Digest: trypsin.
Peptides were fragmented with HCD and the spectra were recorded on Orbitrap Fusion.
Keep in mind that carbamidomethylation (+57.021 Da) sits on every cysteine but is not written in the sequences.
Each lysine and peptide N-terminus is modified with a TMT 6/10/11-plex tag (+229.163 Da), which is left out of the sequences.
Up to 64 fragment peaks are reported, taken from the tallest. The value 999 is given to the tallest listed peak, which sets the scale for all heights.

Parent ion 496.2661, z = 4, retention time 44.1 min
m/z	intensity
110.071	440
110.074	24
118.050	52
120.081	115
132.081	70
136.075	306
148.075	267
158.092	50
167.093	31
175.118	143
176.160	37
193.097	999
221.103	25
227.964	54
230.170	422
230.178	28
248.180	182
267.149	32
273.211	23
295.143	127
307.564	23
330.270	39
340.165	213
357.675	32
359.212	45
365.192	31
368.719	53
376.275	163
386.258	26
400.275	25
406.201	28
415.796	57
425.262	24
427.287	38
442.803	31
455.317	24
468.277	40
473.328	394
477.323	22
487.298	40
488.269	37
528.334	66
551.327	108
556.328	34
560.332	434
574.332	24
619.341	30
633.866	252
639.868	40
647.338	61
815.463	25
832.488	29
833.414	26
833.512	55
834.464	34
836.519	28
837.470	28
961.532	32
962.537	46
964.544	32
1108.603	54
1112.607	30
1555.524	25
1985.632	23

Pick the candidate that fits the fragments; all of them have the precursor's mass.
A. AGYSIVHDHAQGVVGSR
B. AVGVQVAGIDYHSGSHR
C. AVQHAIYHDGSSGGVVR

Option C, AVQHAIYHDGSSGGVVR. Number of matched b and y ions: 2 for A, 2 for B and 8 for C.

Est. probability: 99%
Assigned peaks: 110.071 (H immonium) | 230.170 (tag ion) | 136.075 (Y immonium) | 175.118 (y1+) | 528.334 (b3+) | 368.719 (b5++) | 158.092 (y1-NH3+) | 487.298 (y5+) | 365.192 (int(VQH)) | 832.488 (b6-NH3+) | 833.414 (y9+) | 400.275 (b2+) | 425.262 (b6++) | 574.332 (y6+) | 273.211 (a1+)